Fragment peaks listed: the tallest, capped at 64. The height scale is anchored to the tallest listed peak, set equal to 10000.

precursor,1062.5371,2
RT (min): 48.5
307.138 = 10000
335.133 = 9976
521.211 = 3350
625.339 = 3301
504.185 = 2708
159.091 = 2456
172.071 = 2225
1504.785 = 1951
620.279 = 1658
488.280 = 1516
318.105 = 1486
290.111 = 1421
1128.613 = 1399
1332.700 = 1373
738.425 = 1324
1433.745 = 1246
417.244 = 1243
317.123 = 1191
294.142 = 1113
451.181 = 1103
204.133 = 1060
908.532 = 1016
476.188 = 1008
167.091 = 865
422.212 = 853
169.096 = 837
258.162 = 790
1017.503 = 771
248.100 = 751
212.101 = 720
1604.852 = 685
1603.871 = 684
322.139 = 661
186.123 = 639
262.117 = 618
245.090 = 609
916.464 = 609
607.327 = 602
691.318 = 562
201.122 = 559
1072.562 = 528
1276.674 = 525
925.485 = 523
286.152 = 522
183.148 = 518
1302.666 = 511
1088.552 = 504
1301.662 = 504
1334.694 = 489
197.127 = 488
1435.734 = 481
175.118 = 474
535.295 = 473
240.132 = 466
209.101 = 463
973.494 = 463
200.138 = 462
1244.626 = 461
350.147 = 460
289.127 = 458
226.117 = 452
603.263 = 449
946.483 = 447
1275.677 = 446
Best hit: (cam)-NYWVATGFGYGIIHAGGVGK [0.85]
PTMs: carbamidomethylation on the N-terminus | Error: +0.4 ppm | Explained intensity: 71% | Cleavages seen: 14 of 19 | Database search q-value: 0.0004 | Observed mass: 2123.060 Da | Order not fixed by the main ion series: G9-Y10, G11-I12, G16-V18, G19-K20
Interpreted peaks:
y2	204.13
y5	417.24
y6	488.28
y7	625.34
y8	738.43
y10	908.53
y12	1128.61
y13	1275.68
y14	1332.70
y15	1433.75
y16	1504.79
y17	1603.87
b1	172.07
b2	335.13
b3	521.21
b4	620.28
b5	691.32
y2-18	186.12
b2-18	317.12
b2-17	318.11
b3-17	504.19
a2	307.14
internal-HA	209.10
internal-GFG	262.12
internal-WV	286.15
internal-YW	350.15
imm W	159.09
y13 iso1	1276.67

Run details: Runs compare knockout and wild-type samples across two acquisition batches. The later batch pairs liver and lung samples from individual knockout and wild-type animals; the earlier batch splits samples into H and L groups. Recorded for this sample: genotype: wild type. Proteins were digested with trypsin. Which fragmentation method? HCD.